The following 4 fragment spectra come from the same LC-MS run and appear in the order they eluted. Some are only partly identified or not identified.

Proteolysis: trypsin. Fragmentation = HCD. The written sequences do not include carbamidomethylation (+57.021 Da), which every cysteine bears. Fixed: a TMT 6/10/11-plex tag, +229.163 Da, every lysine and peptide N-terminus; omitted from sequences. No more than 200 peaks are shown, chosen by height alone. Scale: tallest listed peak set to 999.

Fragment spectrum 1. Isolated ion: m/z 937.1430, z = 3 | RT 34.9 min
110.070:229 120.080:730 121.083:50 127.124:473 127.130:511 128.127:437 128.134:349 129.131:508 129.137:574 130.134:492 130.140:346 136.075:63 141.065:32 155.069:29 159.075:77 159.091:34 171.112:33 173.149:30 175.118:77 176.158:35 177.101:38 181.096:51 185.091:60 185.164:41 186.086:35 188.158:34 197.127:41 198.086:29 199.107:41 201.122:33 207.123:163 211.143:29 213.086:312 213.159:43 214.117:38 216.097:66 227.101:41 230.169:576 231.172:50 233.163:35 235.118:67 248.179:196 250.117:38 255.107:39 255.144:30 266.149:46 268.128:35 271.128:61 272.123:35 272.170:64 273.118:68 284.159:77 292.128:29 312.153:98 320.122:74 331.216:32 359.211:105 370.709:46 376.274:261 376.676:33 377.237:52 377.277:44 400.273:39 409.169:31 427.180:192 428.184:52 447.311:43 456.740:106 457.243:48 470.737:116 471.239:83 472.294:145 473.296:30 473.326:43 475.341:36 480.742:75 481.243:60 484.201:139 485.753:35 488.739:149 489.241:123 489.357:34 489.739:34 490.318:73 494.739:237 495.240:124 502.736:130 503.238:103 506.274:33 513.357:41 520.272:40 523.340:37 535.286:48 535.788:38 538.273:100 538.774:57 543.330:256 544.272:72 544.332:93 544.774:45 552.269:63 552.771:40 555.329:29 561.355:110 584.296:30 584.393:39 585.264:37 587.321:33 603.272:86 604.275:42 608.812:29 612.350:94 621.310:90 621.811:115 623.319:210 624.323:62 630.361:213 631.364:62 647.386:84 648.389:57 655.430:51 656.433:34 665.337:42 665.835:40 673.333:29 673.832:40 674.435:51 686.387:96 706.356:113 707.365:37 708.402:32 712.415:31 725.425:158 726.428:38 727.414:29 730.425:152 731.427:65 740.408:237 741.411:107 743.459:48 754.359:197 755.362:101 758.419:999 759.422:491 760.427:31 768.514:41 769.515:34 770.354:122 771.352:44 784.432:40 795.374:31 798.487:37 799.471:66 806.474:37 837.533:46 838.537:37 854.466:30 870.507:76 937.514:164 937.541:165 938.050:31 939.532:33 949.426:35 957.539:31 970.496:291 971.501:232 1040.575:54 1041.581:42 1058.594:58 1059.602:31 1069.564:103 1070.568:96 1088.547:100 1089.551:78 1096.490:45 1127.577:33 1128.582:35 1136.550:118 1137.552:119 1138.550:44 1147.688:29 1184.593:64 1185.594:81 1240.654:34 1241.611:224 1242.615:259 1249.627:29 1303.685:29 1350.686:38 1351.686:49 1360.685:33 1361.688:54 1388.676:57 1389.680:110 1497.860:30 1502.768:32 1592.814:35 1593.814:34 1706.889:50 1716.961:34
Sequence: YTEM(+15.99)PHVIEITLPMLCSYLPR with an M+1 precursor 0.30; alternatively YTEMP(+15.99)HVIEITLPMLCSYLPR with an M+1 precursor 0.10; alternatively YTEMPH(+15.99)VIEITLPMLCSYLPR with an M+1 precursor 0.05; alternatively anything else 0.55
Marked peaks (top candidate): H immonium = 110.070 | tag reporter = 127.124 | tag reporter = 127.130 | tag reporter = 128.127 | tag reporter = 128.134 | tag reporter = 129.131 | tag reporter = 129.137 | tag reporter = 130.134 | tag reporter = 130.140 | Y immonium = 136.075 | y1+ = 175.118 | cleaved tag = 230.169 | cleaved tag iso1 = 231.172 | y2-NH3+ = 255.144 | y4-NH3++ = 266.149 | y2+ = 272.170 | b6++ = 502.736 | b6++ iso1 = 503.238 | b7++ = 552.269 | b7++ iso1 = 552.771 | b8++ = 608.812 | b3+ = 623.319 | b3+ iso1 = 624.323 | b9++ = 673.333 | b9++ iso1 = 673.832 | b4-CH4SO+ = 706.356 | b4-CH4SO+ iso1 = 707.365 | b4+ = 770.354 | b4+ iso1 = 771.352 | y6+ = 795.374 | y9+ = 1136.550 | y9+ iso1 = 1137.552 | y9+ iso2 = 1138.550 | y10+ = 1249.627 | y11+ = 1350.686 | y11+ iso1 = 1351.686 | y13+ = 1592.814 | y13+ iso1 = 1593.814

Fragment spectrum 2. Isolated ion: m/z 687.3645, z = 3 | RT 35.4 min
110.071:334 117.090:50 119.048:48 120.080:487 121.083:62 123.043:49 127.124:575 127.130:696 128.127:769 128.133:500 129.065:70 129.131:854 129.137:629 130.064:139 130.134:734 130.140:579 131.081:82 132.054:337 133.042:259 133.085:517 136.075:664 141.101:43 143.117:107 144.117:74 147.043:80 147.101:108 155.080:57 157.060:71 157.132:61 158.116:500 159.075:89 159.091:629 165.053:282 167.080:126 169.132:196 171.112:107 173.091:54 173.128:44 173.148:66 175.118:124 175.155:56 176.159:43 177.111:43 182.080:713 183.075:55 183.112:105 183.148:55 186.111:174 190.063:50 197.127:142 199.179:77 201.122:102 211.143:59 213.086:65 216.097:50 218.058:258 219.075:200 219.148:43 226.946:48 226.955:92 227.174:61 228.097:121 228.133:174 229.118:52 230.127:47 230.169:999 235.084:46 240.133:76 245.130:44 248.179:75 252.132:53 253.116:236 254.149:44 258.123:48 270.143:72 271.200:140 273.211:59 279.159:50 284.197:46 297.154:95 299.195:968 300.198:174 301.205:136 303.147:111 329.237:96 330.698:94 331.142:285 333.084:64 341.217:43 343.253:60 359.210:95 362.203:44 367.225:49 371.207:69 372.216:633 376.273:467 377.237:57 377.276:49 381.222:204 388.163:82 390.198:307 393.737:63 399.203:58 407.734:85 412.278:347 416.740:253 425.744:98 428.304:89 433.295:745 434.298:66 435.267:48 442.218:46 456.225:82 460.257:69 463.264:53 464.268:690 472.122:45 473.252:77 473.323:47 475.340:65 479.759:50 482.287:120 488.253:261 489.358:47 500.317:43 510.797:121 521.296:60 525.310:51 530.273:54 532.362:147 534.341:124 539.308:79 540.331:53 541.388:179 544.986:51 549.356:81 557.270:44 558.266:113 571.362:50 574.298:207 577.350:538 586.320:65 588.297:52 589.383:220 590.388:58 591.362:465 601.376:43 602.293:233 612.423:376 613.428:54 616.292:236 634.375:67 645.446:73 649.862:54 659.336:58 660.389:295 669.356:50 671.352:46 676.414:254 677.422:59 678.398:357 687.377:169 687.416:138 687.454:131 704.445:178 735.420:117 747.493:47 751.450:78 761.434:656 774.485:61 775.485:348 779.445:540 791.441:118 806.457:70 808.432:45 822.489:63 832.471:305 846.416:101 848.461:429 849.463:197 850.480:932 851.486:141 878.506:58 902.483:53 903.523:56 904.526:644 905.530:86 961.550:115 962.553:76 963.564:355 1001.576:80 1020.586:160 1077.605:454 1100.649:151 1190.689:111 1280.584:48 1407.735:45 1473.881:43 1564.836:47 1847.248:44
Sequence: AYITTALGGLCGLISSAY 0.99
Share of listed intensity explained: 41%
Marked peaks: tag reporter = 127.124 | tag reporter = 127.130 | tag reporter = 128.127 | tag reporter = 128.133 | tag reporter = 129.131 | tag reporter = 129.137 | tag reporter = 130.134 | tag reporter = 130.140 | C(cam) immonium = 133.042 | Y immonium = 136.075 | y1+ = 182.080 | internal LGG = 228.133 | cleaved tag = 230.169 | y2+ = 253.116 | a1+ = 273.211 | internal GLI = 284.197 | b1+ = 301.205 | internal GLC = 331.142 | internal LGGL = 341.217 | internal GGLC = 388.163 | b2+ = 464.268 | a3+ = 549.356 | b3+ = 577.350 | b4-H2O+ = 660.389 | b4+ = 678.398 | a5+ = 751.450 | b5-H2O+ = 761.434 | b5+ = 779.445 | a6+ = 822.489 | b6-H2O+ = 832.471 | b6+ = 850.480 | b6+ iso1 = 851.486 | b7+ = 963.564 | b8+ = 1020.586 | b9+ = 1077.605 | b10+ = 1190.689 | b12+ = 1407.735

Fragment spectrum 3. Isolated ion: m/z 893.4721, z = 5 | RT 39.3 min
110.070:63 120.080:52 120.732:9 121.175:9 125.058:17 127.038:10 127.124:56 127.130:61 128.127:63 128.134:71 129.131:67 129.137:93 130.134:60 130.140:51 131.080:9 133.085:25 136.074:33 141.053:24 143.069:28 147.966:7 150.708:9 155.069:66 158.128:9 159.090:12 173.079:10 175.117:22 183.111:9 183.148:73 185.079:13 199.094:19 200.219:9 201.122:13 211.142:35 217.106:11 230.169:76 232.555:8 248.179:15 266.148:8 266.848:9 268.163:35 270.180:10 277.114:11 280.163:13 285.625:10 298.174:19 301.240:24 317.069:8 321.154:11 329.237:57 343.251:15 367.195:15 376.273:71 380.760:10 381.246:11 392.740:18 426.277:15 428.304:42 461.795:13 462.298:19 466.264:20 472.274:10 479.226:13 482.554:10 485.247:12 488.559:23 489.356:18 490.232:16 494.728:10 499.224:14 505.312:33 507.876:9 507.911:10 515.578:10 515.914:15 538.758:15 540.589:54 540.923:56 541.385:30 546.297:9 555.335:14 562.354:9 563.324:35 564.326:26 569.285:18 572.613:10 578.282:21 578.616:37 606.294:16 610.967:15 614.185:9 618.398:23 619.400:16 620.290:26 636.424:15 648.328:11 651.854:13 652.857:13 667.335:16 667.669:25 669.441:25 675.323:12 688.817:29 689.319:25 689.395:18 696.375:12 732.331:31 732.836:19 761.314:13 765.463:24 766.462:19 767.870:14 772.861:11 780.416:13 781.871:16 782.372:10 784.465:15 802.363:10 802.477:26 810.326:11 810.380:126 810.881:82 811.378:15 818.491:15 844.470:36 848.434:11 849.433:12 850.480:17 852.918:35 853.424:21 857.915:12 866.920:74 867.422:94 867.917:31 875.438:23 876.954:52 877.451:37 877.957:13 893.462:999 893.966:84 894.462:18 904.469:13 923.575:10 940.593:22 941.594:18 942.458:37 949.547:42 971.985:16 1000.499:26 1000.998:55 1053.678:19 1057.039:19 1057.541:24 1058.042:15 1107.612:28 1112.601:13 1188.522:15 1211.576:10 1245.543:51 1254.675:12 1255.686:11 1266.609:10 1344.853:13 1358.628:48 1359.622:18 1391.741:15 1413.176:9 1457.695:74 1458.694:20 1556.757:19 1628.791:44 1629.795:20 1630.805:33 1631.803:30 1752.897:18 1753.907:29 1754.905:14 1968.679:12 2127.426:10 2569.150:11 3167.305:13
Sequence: YRGDEEPYHSVGLPIGLPLSSVIPYTHFDVQFLEK with an M+2 precursor 0.99
Share of listed intensity explained: 43%
Marked peaks: H immonium = 110.070 | F immonium = 120.080 | tag reporter = 127.124 | tag reporter = 127.130 | tag reporter = 128.127 | tag reporter = 128.134 | tag reporter = 129.131 | tag reporter = 129.137 | tag reporter = 130.134 | tag reporter = 130.140 | Y immonium = 136.074 | cleaved tag = 230.169 | internal GLP = 268.163 | internal VGL = 270.180 | internal PLS-H2O = 280.163 | internal PLS = 298.174 | y1+ = 376.273 | internal GLPI = 381.246 | b10+++ = 488.559 | b6++ = 490.232 | internal PYTH = 499.224 | y2+ = 505.312 | b7++ = 538.758 | b12+++ = 540.589 | b12+++ iso1 = 540.923 | b13+++ = 578.282 | b13+++ iso1 = 578.616 | y3+ = 618.398 | y3+ iso1 = 619.400 | b8++ = 620.290 | b15+++ = 648.328 | b16+++ = 667.335 | b16+++ iso1 = 667.669 | b9++ = 688.817 | b9++ iso1 = 689.319 | y9++ = 696.375 | b10++ = 732.331 | b10++ iso1 = 732.836 | internal PYTHFD = 761.314 | y4+ = 765.463 | y4+ iso1 = 766.462 | b11-H2O++ = 772.861 | b11++ = 781.871 | b11++ iso1 = 782.372 | b12++ = 810.380 | b12++ iso1 = 810.881 | b12++ iso2 = 811.378 | b13-H2O++ = 857.915 | b13++ = 866.920 | b13++ iso1 = 867.422 | b13++ iso2 = 867.917 | y12++ = 876.954 | y12++ iso1 = 877.451 | y12++ iso2 = 877.957 | b15++ = 971.985 | b16++ = 1000.499 | b16++ iso1 = 1000.998 | b17++ = 1057.039 | b17++ iso1 = 1057.541 | b17++ iso2 = 1058.042 | y7+ = 1107.612 | y8+ = 1254.675 | y8+ iso1 = 1255.686 | b9-H2O+ = 1358.628 | b9-H2O+ iso1 = 1359.622 | y9+ = 1391.741 | y12+ = 1752.897 | y12+ iso1 = 1753.907 | y12+ iso2 = 1754.905

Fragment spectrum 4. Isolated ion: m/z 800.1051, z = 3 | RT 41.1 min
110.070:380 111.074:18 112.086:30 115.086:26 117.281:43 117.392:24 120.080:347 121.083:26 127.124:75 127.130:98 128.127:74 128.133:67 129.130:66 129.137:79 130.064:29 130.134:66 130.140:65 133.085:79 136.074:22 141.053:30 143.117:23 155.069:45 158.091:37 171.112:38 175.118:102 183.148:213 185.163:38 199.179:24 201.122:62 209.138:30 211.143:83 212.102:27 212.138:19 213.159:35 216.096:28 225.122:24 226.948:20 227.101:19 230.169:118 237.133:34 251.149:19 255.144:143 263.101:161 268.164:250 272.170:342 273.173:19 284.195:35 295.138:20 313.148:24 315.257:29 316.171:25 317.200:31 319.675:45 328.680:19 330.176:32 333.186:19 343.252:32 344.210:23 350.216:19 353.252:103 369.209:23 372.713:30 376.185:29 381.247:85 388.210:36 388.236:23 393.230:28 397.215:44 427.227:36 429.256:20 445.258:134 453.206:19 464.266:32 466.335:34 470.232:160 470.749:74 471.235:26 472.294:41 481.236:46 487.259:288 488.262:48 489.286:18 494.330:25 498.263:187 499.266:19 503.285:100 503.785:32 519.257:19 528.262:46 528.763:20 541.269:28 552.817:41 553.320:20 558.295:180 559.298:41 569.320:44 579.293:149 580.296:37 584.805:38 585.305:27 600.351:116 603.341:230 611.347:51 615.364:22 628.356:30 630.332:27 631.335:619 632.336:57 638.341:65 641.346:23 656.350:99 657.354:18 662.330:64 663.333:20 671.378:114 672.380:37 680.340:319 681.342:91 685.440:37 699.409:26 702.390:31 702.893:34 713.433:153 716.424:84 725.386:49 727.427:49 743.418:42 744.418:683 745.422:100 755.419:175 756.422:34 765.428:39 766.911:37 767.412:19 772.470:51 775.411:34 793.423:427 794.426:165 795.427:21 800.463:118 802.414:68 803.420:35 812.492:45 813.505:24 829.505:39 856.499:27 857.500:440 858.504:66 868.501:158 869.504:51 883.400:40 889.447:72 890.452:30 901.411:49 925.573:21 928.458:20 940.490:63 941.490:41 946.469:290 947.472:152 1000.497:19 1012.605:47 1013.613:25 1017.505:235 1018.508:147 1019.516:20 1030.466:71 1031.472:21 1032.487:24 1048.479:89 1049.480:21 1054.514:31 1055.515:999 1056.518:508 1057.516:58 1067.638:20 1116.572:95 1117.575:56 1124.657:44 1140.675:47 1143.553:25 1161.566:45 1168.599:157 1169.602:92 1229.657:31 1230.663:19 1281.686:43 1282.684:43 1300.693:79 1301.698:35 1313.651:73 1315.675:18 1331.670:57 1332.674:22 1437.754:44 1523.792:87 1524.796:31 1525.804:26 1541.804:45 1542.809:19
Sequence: unidentified